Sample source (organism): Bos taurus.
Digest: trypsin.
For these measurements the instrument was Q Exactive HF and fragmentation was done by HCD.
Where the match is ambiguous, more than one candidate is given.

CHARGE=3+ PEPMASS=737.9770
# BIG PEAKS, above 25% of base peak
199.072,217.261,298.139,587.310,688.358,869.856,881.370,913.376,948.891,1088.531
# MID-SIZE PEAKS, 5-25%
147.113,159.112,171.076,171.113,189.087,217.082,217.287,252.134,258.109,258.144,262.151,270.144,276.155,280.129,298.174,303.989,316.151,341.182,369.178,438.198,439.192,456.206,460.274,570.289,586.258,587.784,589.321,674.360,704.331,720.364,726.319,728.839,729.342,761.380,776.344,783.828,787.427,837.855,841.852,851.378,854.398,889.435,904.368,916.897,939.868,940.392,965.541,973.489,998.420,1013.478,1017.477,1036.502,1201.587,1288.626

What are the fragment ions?
147.113 y1 +K, 276.155 y2 +E, 460.274 y4 +AL, 589.321 y5 +E, 851.378 y7 +M[+15.9949]D, 726.319 y12(2+), 783.828 y13(2+) +D, 869.856 y15(2+) +GD, 913.376 y16(2+) +S, 948.891 y17(2+) +A, 998.420 y18(2+) +V, 217.082 b2 +ES, 316.151 b3 +V, 258.144 y2-H2O, 837.855 y15-CH4SO(2+), 881.370 y16-CH4SO(2+), 904.368 y16-H2O(2+), 916.897 y17-CH4SO(2+), 940.392 y17-NH3(2+), 199.072 b2-H2O, 298.139 b3-H2O, 369.178 b4-H2O, 456.206 b5-H2O, 189.087 a2, 171.113 internal VA

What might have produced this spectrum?
ESVASGDDRAEEDM[+15.9949]DEALEK
Confidence: very strong
Alternative assignments: none found
Another precursor seems to contribute: TSSLDGEVTPQTNK, 2+, precursor 738.86. Ions: 587.310 y5, 688.358 y6, 787.427 y7, 973.489 y9